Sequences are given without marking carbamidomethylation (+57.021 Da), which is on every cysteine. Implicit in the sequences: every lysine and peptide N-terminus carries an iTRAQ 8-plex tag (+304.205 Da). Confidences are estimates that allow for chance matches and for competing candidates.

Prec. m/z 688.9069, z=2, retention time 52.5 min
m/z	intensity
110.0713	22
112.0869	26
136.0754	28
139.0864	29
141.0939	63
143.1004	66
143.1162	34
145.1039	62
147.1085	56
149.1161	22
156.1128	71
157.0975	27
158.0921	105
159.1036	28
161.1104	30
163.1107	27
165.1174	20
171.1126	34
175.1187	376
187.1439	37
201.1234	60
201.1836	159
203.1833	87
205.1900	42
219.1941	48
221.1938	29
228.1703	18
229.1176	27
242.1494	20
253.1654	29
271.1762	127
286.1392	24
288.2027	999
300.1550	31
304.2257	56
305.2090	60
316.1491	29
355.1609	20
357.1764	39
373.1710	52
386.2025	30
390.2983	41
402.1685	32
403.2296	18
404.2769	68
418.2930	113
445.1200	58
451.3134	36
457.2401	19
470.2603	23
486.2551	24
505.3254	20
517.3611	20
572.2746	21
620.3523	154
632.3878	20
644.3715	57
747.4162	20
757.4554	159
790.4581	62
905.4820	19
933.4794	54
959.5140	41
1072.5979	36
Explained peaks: 175.1187 is y1 | 288.2027 is y2 | 403.2296 is y3 | 644.3715 is y6 | 757.4554 is y7 | 959.5140 is y9 | 418.2930 is b1 | 505.3254 is b2 | 620.3523 is b3 | 790.4581 is b5 | 158.0921 is y1-NH3 | 271.1762 is y2-NH3 | 386.2025 is y3-NH3 | 457.2401 is y4-NH3 | 390.2983 is a1 | 143.1162 is int. IG-CO | 171.1126 is int. IG | 201.1234 is int. DI-CO | 229.1176 is int. DI | 242.1494 is int. GLA | 286.1392 is int. DIG | 300.1550 is int. LAD | 316.1491 is int. SDI | 357.1764 is int. GLAD | 373.1710 is int. SDIG | 112.0869 is R-NH3 immonium | 305.2090 is tag ion
Peptide: ISDIGLADLR 99%
Modifications: only the fixed ones | Elemental formula: C53[13C]7H105N16[15N]O19 | Error: +1.1 ppm | Bond coverage: 8 of 9 | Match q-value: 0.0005 | Source protein: ATP-binding cassette sub-family C member 5 (Abcc5, Q9QYM0) | Order not shown by the fragments: L6-A7

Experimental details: Taxonomy: Rattus rattus. Conditions of this sample: material: INS-1E insulinoma cells; strain: INS-1E. Proteins were subjected to digestion with trypsin. Acquired on LTQ Orbitrap Velos with HCD.